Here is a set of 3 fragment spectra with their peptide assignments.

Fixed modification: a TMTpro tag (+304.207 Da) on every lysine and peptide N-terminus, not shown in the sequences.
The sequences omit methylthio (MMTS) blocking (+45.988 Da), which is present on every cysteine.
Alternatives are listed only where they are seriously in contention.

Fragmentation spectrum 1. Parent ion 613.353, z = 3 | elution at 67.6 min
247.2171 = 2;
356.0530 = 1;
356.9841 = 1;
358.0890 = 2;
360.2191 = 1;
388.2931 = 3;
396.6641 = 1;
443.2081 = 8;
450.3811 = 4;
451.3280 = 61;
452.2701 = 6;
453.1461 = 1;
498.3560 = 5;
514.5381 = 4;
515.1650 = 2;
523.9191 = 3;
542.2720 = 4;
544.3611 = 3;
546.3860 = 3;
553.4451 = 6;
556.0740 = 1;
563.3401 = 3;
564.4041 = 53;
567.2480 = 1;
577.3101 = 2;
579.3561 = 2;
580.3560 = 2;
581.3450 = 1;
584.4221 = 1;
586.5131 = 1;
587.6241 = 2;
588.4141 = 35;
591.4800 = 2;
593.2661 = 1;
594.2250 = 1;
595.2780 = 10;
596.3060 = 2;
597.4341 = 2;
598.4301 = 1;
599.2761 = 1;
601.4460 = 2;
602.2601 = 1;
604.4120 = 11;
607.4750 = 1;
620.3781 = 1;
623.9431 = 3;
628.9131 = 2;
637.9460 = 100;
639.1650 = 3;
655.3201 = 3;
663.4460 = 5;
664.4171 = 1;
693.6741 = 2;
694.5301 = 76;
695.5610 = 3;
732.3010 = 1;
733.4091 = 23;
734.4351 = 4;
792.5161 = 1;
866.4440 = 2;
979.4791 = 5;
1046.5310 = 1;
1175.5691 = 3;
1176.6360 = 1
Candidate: DAELPSEEVLK (99%)
Modifications: only the fixed ones
Order not fixed by the main ion series: D1-L4, P5-E7
Labelled peaks:
y1	451.3280
y2	564.4041
y4	792.5161
b4	733.4091
b7	1046.5310
b8	1175.5691
y2-H2O	546.3860
y5-H2O^2	452.2701
int. PSEEVL	655.3201

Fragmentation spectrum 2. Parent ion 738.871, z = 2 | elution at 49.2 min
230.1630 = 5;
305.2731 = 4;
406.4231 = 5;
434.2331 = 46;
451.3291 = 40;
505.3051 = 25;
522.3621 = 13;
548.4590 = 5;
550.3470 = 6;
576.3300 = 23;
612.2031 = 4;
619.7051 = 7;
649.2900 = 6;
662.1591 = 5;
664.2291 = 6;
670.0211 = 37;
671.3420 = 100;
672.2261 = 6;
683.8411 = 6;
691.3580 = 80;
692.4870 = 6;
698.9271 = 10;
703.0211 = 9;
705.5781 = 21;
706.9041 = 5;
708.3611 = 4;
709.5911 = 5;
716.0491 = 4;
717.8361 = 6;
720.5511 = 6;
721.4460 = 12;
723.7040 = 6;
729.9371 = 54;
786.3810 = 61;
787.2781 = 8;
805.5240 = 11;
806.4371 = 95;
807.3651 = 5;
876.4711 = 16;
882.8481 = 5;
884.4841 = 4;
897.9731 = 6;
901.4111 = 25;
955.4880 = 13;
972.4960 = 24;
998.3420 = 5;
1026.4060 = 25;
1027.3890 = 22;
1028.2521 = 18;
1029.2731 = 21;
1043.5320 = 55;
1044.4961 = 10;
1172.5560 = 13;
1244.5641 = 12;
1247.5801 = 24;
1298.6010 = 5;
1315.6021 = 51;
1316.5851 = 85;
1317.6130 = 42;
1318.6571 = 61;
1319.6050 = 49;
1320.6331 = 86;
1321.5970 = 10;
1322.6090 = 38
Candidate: EAADDCAK (99%)
Modifications: only the fixed ones
Order not fixed by the main ion series: E1-A2
Labelled peaks:
y1	451.3291
y2	522.3621
y3	671.3420
y4	786.3810
y5	901.4111
b2	505.3051
b3	576.3300
b4	691.3580
b7	1026.4060

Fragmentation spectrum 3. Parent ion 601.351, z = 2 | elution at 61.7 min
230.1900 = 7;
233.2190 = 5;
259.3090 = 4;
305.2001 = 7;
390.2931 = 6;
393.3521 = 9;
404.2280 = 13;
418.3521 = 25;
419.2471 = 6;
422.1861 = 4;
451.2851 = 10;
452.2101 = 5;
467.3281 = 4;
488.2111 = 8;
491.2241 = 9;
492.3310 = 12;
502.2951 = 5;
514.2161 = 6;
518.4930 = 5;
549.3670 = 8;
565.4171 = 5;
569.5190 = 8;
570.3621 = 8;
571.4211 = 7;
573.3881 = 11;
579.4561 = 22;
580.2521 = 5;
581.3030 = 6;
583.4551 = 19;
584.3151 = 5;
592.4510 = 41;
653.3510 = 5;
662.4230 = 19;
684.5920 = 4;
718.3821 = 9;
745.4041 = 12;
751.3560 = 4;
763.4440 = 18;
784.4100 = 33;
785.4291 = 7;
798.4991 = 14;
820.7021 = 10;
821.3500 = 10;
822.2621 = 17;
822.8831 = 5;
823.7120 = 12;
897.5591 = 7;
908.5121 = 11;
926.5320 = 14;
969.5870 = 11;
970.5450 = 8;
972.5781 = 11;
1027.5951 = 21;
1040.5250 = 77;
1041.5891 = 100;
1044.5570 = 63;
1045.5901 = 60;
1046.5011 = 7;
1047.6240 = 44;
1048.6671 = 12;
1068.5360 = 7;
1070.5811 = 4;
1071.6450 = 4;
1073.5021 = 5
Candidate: LMITYTR (90%)
Modifications: only the fixed ones
Order not fixed by the main ion series: none
Labelled peaks:
y5	653.3510
y6	784.4100
b3	662.4230
b4	763.4440
b5	926.5320
b6	1027.5951
b5-H2O	908.5121
a1	390.2931

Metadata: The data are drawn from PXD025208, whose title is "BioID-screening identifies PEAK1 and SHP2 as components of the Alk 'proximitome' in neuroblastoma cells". The sample analysed here came from Homo sapiens. The study used BioID proximity labelling to identify proteins near the receptor tyrosine kinase ALK in neuroblastoma cells. Cells expressing inducible ALK-BirA* fusions were stimulated with ALKAL ligands with or without the ALK inhibitor lorlatinib. Biotinylated proteins were pulled down and quantified by TMT multiplexing. Sample details: strain: neuroblastoma cell line expressing inducible ALK-BirA*; material: cells; extract: streptavidin pull-down of biotinylated proteins. Enzymatic digestion was performed using trypsin. The spectra come from Orbitrap Fusion Lumos, and fragmentation was by CID.